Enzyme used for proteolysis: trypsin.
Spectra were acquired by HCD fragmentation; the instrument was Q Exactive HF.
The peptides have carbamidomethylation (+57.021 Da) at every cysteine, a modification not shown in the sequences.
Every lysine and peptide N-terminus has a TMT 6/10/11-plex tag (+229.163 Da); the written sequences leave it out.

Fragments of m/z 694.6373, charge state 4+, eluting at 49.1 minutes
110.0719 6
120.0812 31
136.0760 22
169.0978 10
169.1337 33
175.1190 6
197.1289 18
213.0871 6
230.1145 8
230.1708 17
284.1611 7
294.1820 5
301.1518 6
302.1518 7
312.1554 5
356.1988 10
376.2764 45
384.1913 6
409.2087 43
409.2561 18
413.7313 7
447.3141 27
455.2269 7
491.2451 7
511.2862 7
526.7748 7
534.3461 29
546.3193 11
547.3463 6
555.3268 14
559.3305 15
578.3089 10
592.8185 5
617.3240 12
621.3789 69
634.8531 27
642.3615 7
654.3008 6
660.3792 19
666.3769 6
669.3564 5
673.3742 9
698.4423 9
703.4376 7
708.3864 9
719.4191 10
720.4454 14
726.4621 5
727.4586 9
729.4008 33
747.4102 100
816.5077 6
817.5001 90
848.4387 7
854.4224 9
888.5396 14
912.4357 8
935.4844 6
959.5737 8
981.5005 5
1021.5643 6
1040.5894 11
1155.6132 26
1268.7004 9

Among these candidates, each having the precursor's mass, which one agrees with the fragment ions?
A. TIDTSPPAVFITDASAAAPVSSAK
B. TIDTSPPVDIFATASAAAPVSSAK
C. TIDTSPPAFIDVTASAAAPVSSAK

Choice B (TIDTSPPVDIFATASAAAPVSSAK). The counts of b and y ions that match are 12 for A, 15 for B and 12 for C.

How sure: 0.99
Peaks accounted for: 120.0812 F immonium | 169.0978 AP internal | 169.1337 PV-28 internal | 197.1289 PV internal | 230.1145 ASA internal | 230.1708 tag ion | 284.1611 PVS internal | 294.1820 PPV internal | 301.1518 ASAA internal | 312.1554 PVD internal | 376.2764 y1 | 409.2087 PPVD internal | 409.2561 y6(2+) | 447.3141 y2 | 534.3461 y3 | 559.3305 b3 | 621.3789 y4 | 642.3615 b4-18 | 660.3792 b4 | 719.4191 a5 | 720.4454 y5 | 729.4008 b5-18 | 747.4102 b5 | 817.5001 y6 | 888.5396 y7 | 959.5737 y8 | 1040.5894 b8 | 1155.6132 b9 | 1268.7004 b10